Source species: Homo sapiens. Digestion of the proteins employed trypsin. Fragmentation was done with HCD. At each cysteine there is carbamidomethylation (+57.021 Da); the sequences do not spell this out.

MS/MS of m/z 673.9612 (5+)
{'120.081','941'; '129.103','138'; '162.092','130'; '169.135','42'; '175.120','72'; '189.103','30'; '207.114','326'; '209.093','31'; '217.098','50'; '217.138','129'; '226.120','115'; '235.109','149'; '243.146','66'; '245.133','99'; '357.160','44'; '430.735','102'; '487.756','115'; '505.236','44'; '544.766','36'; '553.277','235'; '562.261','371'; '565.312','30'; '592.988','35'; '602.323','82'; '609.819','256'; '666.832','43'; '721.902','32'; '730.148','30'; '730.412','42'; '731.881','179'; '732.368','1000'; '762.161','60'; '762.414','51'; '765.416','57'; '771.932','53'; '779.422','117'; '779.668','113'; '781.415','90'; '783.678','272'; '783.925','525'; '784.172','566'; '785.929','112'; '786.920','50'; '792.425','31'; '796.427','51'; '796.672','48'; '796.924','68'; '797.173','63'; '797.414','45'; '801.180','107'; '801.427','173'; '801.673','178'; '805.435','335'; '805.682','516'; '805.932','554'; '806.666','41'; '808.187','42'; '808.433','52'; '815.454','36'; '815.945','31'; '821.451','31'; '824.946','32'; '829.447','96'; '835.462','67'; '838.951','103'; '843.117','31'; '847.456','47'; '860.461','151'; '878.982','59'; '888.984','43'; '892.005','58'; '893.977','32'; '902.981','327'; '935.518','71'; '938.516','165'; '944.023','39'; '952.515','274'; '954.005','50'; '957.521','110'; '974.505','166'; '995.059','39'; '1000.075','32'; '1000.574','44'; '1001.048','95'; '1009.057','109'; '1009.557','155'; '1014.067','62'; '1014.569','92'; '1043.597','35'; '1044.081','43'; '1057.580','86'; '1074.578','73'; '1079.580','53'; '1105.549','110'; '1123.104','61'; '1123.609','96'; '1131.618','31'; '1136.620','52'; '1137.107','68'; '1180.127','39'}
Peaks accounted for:
120.081 → immonium F
175.120 → y1
207.114 → a2
217.098 → b2-H2O
217.138 → int LM-CO
235.109 → b2
243.146 → int NK
245.133 → int LM
430.735 → y8++
487.756 → y9++
505.236 → y4
544.766 → y10-NH3++
553.277 → y10++
562.261 → y5
602.323 → b15+++
609.819 → y11++
666.832 → y12-NH3++
731.881 → y13++
732.368 → y7
765.416 → b13++
781.415 → y14++
838.951 → b14++
860.461 → y8
893.977 → b15-H2O++
902.981 → b15++
935.518 → b24+++
952.515 → b16++
974.505 → y9
1009.057 → b17++
1009.557 → b17++ M+1
1057.580 → b9-NH3
1105.549 → y10
Call: FSSQELILRRGQNFQVLMIMNKGLGSNER (prob. 0.99)
Mods: none
Monoisotopic mass: 3364.7496 Da
Intensity explained: 47%
Bond coverage: 14 of 28
Taxon: Homo sapiens
Precursor neutral mass: 3364.770 Da